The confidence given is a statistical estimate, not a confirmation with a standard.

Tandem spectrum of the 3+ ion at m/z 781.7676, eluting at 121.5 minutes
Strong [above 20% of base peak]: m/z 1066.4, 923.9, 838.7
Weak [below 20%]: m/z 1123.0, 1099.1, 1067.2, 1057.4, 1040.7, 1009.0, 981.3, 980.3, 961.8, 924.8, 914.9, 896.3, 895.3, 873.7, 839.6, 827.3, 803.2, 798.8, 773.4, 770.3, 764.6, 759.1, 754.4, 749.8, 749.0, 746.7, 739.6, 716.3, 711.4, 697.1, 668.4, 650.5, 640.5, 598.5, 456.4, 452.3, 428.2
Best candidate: VLN[+0.9840]GLGIALVSTSEGVITDKEAR, probability 0.40
Precursor neutral mass: 2342.281 Da
Fragment assignments: 668.4 -> b7, 697.1 -> y13(2+), 746.7 -> y14(2+), 749.0 -> y22(3+), 803.2 -> y15(2+), 838.7 -> y16(2+), 895.3 -> y17(2+), 923.9 -> y18(2+), 980.3 -> y19(2+), 1009.0 -> y20(2+), 1066.4 -> y21(2+)

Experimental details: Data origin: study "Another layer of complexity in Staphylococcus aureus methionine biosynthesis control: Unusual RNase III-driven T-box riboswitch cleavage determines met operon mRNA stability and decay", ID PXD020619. The sample material stems from Staphylococcus aureus subsp. aureus str. Newman. The sample: strain: Newman; material: cells; medium: chemically defined medium without methionine; treatment: methionine addition after methionine deprivation; dose: 10 mM methionine; time: 60 min after methionine addition; method: Orbitrap Elite, label-free. Enzyme: trypsin. The fragmentation method was CID. Fragment m/z values are accurate only to about 0.5.